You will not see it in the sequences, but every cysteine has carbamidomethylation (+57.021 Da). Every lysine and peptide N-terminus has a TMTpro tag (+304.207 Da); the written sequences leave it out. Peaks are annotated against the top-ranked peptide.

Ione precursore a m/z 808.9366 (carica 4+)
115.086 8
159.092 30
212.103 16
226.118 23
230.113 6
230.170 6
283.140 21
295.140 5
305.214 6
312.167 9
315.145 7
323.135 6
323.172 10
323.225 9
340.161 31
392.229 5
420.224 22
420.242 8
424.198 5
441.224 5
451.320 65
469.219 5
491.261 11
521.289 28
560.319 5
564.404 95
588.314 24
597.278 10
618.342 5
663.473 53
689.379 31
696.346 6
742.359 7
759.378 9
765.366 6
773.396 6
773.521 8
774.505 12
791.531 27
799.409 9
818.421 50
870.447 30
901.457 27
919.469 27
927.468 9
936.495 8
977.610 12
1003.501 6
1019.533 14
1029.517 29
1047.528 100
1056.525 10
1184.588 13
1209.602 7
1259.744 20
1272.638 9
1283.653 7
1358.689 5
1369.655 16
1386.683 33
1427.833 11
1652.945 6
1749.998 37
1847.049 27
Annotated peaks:
* 451.320 = y1
* 564.404 = y2
* 663.473 = y3
* 791.531 = y4
* 977.610 = y5
* 1259.744 = y8
* 1427.833 = y10
* 1652.945 = y12
* 1749.998 = y13
* 1847.049 = y14
* 420.242 = b1
* 521.289 = b2
* 618.342 = b3
* 689.379 = b4
* 818.421 = b5
* 919.469 = b6
* 1047.528 = b7
* 1272.638 = b9
* 1386.683 = b10
* 773.521 = y4-H2O
* 774.505 = y4-NH3
* 901.457 = b6-H2O
* 1029.517 = b7-H2O
* 1369.655 = b10-NH3
* 1019.533 = a7
* 1358.689 = a10
* 212.103 = internal NP
* 226.118 = internal QP
* 230.113 = internal TQ
* 283.140 = internal APN
* 315.145 = internal WQ
* 323.172 = internal PPQ
* 340.161 = internal PQN
* 420.224 = internal PPPQ
* 469.219 = internal PNAW
* 491.261 = internal PPQPA
* 588.314 = internal PPPQPA
* 597.278 = internal PNAWQ
* 696.346 = internal PNAWQV
* 159.092 = Imm-W
* 305.214 = whole tag
Interpretation: DTPAETQPQNPPPQPAPNAWQVIK
Match confidence: 0.99
Next best: none found
Modifications: only the fixed ones; Theoretical neutral mass: 3231.7174 Da; Error: -0.0 ppm; Backbone bonds with an ion: 18 of 23; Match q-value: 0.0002; Organism: Rattus norvegicus; Measured neutral mass: 3231.717 Da; Residues whose order the peaks leave open: P8-Q9, P13-Q14, P15-A16, P17-A19

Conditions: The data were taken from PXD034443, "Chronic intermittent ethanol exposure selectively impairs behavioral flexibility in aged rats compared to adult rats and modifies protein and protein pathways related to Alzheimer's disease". The sample was prepared from Rattus norvegicus. Conditions of this sample: material: hippocampus; time: aged (70 weeks old at start); tmt mix: ethanol gavage and water gavage rats; fraction: 24. Protease for the digest: trypsin. Analysis was carried out on Q Exactive HF.